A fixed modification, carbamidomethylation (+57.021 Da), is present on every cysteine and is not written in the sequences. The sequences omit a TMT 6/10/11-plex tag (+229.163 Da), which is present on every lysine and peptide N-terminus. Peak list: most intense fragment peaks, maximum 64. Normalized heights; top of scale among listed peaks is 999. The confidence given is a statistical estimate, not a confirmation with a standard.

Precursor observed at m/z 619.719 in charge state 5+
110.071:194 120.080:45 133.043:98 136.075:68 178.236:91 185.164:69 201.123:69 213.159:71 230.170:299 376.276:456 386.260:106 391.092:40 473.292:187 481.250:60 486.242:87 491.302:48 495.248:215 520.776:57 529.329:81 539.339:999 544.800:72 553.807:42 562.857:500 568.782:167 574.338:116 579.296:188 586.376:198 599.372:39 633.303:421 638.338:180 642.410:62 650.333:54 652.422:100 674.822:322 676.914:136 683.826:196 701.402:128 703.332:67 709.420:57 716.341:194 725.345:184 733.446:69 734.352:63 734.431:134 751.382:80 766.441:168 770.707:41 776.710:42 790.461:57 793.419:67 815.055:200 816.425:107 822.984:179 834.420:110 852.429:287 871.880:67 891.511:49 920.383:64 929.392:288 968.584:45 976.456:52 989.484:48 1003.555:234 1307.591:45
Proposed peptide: AYDATTHFETTCDDIKDIYK
P(correct): 0.99
Alternative assignments: none in contention
PTMs: only the fixed ones; Formula: C129[13C]12H215N28[15N]3O44S; Calculated mass: 3093.5574 Da; Intensity explained: 72%; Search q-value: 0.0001; From protein: Rab GDP dissociation inhibitor (GDI2, A0ABI7Y7N5); Position in protein: 403-422; Protein's organism: Felis catus
Identified fragments:
110.071 194 imm(H)
120.080 45 imm(F)
133.043 98 imm(C(cam))
136.075 68 imm(Y)
178.236 91 ?
185.164 69 ?
201.123 69 ?
213.159 71 ?
230.170 299 cleaved tag
376.276 456 y1
386.260 106 ?
391.092 40 int. CDD
473.292 187 int. KD
481.250 60 ?
486.242 87 b7-18^2
491.302 48 ?
495.248 215 b7^2
520.776 57 ?
529.329 81 ?
539.339 999 y2
544.800 72 ?
553.807 42 ?
562.857 500 y5^2
568.782 167 b8^2
574.338 116 ?
579.296 188 b3
586.376 198 int. DIK
599.372 39 ?
633.303 421 b9^2
638.338 180 ?
642.410 62 ?
650.333 54 b4
652.422 100 y3
674.822 322 b10-18^2
676.914 136 y7^2
683.826 196 b10^2
701.402 128 int. DDIK
703.332 67 ?
709.420 57 ?
716.341 194 ?
725.345 184 b11-18^2
733.446 69 ?
734.352 63 b11^2
734.431 134 y8^2
751.382 80 b5
766.441 168 ?
770.707 41 ?
776.710 42 b16^3
790.461 57 ?
793.419 67 ?
815.055 200 b17^3
816.425 107 ?
822.984 179 ?
834.420 110 b6-18
852.429 287 b6
871.880 67 b13^2
891.511 49 ?
920.383 64 b14-18^2
929.392 288 b14^2
968.584 45 ?
976.456 52 ?
989.484 48 b7
1003.555 234 ?
1307.591 45 ?

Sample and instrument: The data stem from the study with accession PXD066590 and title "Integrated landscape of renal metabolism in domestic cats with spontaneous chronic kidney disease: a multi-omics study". The origin of the sample is Felis catus. Recorded for this sample: material: kidney medulla. Proteins were digested with trypsin. Measured on Orbitrap Fusion Lumos.